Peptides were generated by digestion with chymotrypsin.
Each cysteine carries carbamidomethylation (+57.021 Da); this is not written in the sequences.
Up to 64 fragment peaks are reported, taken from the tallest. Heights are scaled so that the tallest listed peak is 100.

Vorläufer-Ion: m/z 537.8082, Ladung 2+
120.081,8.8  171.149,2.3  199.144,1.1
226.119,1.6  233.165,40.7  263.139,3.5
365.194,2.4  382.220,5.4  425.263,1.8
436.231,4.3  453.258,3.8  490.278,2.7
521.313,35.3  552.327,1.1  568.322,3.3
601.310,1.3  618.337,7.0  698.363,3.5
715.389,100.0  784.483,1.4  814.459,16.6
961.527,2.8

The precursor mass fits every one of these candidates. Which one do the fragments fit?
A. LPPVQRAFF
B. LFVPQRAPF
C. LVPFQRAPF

LFVPQRAPF, labeled B.

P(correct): 99%
Fragment matches:
- y2, 263.139
- y4, 490.278
- y5, 618.337
- y6, 715.389
- y7, 814.459
- y8, 961.527
- y5-17, 601.310
- y6-17, 698.363
- a2, 233.165
- internal PQ, 226.119
- internal PQR, 382.220
- internal PQRA, 453.258
- Imm-F, 120.081